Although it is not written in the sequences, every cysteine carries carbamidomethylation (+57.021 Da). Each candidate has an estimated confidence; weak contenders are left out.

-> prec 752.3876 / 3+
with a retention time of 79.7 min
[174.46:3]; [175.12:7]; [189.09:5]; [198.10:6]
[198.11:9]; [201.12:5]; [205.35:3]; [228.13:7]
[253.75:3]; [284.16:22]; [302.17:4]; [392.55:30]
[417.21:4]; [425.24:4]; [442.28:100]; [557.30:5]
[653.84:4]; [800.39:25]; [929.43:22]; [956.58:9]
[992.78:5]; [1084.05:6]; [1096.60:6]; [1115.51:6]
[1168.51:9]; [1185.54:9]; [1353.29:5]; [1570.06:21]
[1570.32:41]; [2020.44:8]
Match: STLLNLESIVANAENEDPAVR
Estimated confidence: 0.90
Chemical formula: C95H159N27O36 | Precursor mass error: -1.4 ppm | Matched intensity: 56% | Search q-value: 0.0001 | From protein: Importin subunit alpha (G4LY37) | Position in protein: 72-92 | Species: Schistosoma mansoni | Precursor neutral mass: 2254.141 Da
Fragment matches: y1 +R (175.12), y4 +PAV (442.28), y5 +D (557.30), y7 +NE (800.39), y8 +E (929.43), y11 +ANA (1185.54), b2 +ST (189.09), b3 +L (302.17), y11-17 (1168.51), b3-18 (284.16), int SI (201.12), int LN (228.13)

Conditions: organism=Schistosoma mansoni. Sample details: material: esophageal fragment of adult worm; time: adult, 45 days after mouse infection. The peptides result from digestion with trypsin. Instrument of acquisition: Q Exactive HF.